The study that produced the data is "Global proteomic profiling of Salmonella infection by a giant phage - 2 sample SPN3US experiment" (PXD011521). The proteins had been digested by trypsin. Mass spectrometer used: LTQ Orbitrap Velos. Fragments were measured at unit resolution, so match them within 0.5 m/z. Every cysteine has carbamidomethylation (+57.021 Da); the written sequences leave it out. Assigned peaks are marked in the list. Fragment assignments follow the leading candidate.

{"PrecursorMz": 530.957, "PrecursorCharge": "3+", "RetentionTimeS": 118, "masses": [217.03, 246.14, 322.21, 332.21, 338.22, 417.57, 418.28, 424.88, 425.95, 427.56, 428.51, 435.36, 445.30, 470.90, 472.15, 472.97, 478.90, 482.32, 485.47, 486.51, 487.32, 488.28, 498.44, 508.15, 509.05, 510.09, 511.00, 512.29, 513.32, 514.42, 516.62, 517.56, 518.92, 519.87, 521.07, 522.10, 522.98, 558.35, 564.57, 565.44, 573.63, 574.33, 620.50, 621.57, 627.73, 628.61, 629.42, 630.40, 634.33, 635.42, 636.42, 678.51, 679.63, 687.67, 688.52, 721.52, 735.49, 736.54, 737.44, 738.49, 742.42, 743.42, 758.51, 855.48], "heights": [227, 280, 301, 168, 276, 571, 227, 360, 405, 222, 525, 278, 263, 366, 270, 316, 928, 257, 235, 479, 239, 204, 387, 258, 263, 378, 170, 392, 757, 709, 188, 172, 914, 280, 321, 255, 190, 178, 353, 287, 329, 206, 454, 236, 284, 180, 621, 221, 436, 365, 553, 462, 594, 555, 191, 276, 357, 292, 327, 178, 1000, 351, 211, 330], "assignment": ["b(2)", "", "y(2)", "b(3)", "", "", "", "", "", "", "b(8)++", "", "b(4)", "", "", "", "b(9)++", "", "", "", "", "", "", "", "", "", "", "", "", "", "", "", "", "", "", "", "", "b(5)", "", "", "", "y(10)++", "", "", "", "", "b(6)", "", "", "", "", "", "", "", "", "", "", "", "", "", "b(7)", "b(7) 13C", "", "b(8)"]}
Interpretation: TDDILAILTGQQFR (confidence 90%)
Mods: none
Elemental formula: C70H115N19O23
Matched intensity: 22%